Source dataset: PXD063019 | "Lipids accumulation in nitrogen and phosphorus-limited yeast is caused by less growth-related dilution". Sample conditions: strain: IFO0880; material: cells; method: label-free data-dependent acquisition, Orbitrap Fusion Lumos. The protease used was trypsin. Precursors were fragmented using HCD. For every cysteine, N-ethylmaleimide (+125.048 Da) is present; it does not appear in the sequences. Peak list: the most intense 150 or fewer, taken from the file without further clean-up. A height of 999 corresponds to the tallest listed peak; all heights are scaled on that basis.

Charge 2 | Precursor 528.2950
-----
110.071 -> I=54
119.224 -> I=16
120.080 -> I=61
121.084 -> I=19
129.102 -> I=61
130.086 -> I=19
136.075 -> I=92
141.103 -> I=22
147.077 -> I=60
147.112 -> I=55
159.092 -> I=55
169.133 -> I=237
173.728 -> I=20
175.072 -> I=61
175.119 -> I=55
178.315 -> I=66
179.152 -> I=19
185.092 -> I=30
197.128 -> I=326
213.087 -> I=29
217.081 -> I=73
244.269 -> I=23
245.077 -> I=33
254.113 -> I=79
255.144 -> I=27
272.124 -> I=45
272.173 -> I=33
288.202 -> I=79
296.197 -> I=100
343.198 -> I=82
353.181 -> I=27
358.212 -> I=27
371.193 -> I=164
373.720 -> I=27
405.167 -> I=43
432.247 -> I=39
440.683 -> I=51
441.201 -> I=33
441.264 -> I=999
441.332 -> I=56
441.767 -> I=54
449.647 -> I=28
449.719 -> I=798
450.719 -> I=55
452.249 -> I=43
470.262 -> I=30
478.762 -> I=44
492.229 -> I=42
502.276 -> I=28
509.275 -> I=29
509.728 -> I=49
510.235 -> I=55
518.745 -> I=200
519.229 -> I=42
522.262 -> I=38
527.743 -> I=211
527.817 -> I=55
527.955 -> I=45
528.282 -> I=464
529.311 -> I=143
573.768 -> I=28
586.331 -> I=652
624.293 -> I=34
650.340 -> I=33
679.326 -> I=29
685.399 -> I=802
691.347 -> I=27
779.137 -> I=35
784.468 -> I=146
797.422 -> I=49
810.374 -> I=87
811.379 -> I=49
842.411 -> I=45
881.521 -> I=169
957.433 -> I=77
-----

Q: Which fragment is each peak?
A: {"147.077": "a2", "169.133": "internal PV-CO", "175.072": "b2", "175.119": "y1", "185.092": "internal SP", "197.128": "internal PV", "254.113": "b3-H2O", "255.144": "y2-NH3", "272.124": "b3", "272.173": "y2", "296.197": "internal PVV", "343.198": "a4", "353.181": "b4-H2O", "371.193": "b4", "441.264": "y9^2+", "441.767": "y9^2+ 13C", "452.249": "b5-H2O", "470.262": "b5", "509.275": "b6-H2O", "586.331": "y6", "685.399": "y7", "784.468": "y8", "881.521": "y9"}

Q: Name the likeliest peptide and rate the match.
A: SSPVVGGSLPR
Confidence: firm
Lower-ranked matches: n/a

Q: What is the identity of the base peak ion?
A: That peak, m/z 441.264, is y9^2+: the last 9 residues (PVVGGSLPR), charge 2+.

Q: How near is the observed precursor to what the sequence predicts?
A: Compared with the calculated m/z (528.2958), the error amounts to -1.6 ppm.